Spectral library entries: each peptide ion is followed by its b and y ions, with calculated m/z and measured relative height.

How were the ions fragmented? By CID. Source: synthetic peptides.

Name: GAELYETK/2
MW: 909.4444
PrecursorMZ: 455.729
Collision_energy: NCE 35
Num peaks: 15
129.066 1 b2
147.113 3 y1
248.160 21 y2
258.108 30 b3
270.637 1 y4++
327.179 1 y5++
371.193 47 b4
377.203 25 y3
391.700 46 y6++
534.256 17 b5
540.266 100 y4
653.350 76 y5
663.298 12 b6
764.346 11 b7
782.393 61 y6

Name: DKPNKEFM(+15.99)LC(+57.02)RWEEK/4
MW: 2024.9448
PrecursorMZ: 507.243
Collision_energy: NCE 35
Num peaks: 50
147.113 1 y1
171.095 1 b3++
195.111 1 b5+++
203.103 1 y3++
228.116 1 b4++
238.126 1 b6+++
244.129 5 b2
276.155 13 y2
287.148 1 b7+++
292.164 1 b5++
296.142 1 y4++
303.141 1 y6+++
336.160 1 b8+++
341.182 1 b3
356.685 4 b6++
374.193 2 y5++
405.198 2 y3
427.199 1 b10+++
430.219 2 b7++
438.870 4 y9+++
454.208 4 y6++
479.232 100 b11+++
510.750 1 y7++
524.583 3 y11+++
541.259 5 b12+++
560.279 1 b9++
562.597 4 y12+++
583.320 9 b5
591.277 4 y4
627.287 28 b14+++
637.647 7 y14+++
640.294 10 b10++
657.802 13 y9++
712.362 2 b6
718.345 1 b11++
722.323 21 y10++
747.378 1 y5
786.371 16 y11++
811.384 3 b12++
843.392 7 y12++
859.431 1 b7
875.906 1 b13++
907.409 1 y6
940.427 1 b14++
1006.466 1 b8
1020.493 1 y7
1119.550 1 b9
1167.529 1 y8
1279.581 1 b10
1314.597 1 y9

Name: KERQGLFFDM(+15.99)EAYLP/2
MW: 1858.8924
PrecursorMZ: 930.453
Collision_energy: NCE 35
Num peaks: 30
392.218 1 y3
414.246 1 b3
430.243 1 b7++
463.255 1 y4
542.305 1 b4
561.291 1 b9++
592.298 1 y5
599.326 1 b5
634.808 1 b10++
699.330 2 b11++
712.410 2 b6
734.848 3 b12++
739.333 2 y6
801.885 1 y13++
816.380 18 b13++
859.478 13 b7
866.406 3 y14++
872.922 100 b14++
1001.428 2 y8
1006.547 2 b8
1121.574 6 b9
1261.581 1 y10
1268.609 1 b10
1318.602 1 y11
1397.652 1 b11
1446.661 1 y12
1468.689 1 b12
1602.762 1 y13
1631.752 1 b13
1744.836 1 b14

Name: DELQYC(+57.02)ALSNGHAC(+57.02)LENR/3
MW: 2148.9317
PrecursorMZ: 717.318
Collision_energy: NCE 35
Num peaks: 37
245.077 10 b2
266.148 1 y4++
289.162 1 y2
346.163 1 y5++
358.161 9 b3
418.204 1 y3
450.211 1 y7++
478.722 3 y8++
486.219 6 b4
531.289 1 y4
535.743 4 y9++
579.259 12 y10++
649.283 9 b5
671.320 12 y12++
691.319 2 y5
730.317 1 b13++
751.335 46 y13++
762.356 2 y6
809.313 2 b6
810.333 1 b14++
832.867 100 y14++
866.875 1 b15++
880.351 2 b7
896.896 52 y15++
899.415 1 y7
931.396 1 b16++
956.437 1 y8
988.417 1 b17++
993.435 5 b8
1017.960 1 y17++
1070.480 1 y9
1080.467 1 b9
1157.512 1 y10
1194.510 1 b10
1251.531 1 b11
1270.596 1 y11
1388.590 1 b12

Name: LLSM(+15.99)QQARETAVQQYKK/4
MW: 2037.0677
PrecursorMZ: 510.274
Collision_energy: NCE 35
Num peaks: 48
147.113 3 y1
189.448 1 y4+++
219.639 1 y3++
227.175 100 b2
232.134 1 y5+++
265.157 1 y6+++
275.208 4 y2
283.668 1 y4++
314.207 6 b3
322.519 1 y8+++
347.698 8 y5++
365.533 1 y9+++
397.232 11 y6++
417.567 2 y10+++
432.751 3 y7++
438.271 18 y3
441.246 17 y11+++
461.243 6 b4
483.274 8 y8++
483.932 25 y12+++
526.618 49 y13+++
537.274 1 b9++
547.796 3 y9++
566.330 31 y4
589.301 3 b5
604.640 13 y15+++
623.316 19 b11++
625.846 6 y10++
631.328 14 b16+++
661.365 8 y11++
672.851 11 b12++
694.388 23 y5
717.360 3 b6
725.394 10 y12++
736.880 3 b13++
788.397 2 b7
789.423 28 y13++
793.457 12 y6
800.909 4 b14++
862.941 3 y14++
864.494 5 y7
882.441 4 b15++
906.457 1 y15++
944.498 1 b8
965.541 1 y8
1094.584 1 y9
1344.694 1 b12
1472.753 1 b13